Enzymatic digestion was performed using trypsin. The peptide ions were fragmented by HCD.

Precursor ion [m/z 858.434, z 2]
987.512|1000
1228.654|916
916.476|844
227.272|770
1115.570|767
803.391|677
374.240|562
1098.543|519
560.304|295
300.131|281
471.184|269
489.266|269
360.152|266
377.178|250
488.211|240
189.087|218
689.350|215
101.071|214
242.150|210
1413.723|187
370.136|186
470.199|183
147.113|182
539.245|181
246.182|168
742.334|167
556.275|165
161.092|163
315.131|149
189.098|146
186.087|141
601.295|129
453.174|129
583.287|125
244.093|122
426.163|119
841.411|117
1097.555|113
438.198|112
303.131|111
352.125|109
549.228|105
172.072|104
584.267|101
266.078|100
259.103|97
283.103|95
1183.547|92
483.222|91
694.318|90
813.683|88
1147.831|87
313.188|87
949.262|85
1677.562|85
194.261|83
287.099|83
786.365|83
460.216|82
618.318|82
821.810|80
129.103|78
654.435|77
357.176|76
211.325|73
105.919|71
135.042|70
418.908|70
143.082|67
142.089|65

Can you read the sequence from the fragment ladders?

Precursor m/z = 858.434, charge = 2+, neutral mass = 1714.853 Da.

y ions read from the C-terminal end; the starting point is water plus a proton (19.018):
y1 147.113: +128.095 = K
y2 246.182: +99.069 = V
y? 374.240: +128.058 = maybe Q, or A + G; order not shown
y? 489.266: +115.026 = D
y? 560.304: +71.038 = A
y? 689.350: +129.046 = E
y? 803.391: +114.041 = N
y? 916.476: +113.085 = L/I
y? 987.512: +71.036 = A
y? 1115.570: +128.058 = Q
y? 1228.654: +113.084 = L/I
From the end of the y ladder to the whole peptide (MH+): 487.21 = a gap of unknown composition

b series, read from the N-terminus, starting from a proton (1.007):
b2 189.087: +188.080 = maybe G + M, or S + T; order not shown
b3 303.131: +114.044 = N
b4 360.152: +57.021 = G
b5 488.211: +128.059 = Q
b6 601.295: +113.084 = L/I

That gives [188.080]NGQLQALNEAD[128.058]VK; these steps do not settle the rest. Leu and Ile weigh the same, so both are written L.

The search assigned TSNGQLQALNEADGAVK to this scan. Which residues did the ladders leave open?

188.080: TS, 188.080 by calculation
128.058: GA, 128.059 by calculation
Its calculated mass is 1714.849 Da, and the precursor gives 1714.853.

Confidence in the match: confident, 99%
Fragment matches: {"101.071": "Imm-Q", "129.103": "y1-H2O", "147.113": "y1", "161.092": "a2", "172.072": "int(NG)", "186.087": "int(GQ)", "189.087": "b2", "242.150": "int(QL)", "244.093": "int(NE)", "246.182": "y2", "259.103": "int(SNG)", "300.131": "int(NGQ)", "303.131": "b3", "313.188": "int(LQA)", "315.131": "int(NEA)", "357.176": "int(LNE)", "360.152": "b4", "374.240": "y4", "460.216": "a5", "470.199": "b5-H2O", "471.184": "b5-NH3", "488.211": "b5", "489.266": "y5", "560.304": "y6", "583.287": "b6-H2O", "584.267": "b6-NH3", "601.295": "b6", "689.350": "y7", "786.365": "y8-NH3", "803.391": "y8", "916.476": "y9", "987.512": "y10", "1097.555": "y11-H2O", "1098.543": "y11-NH3", "1115.570": "y11", "1228.654": "y12"}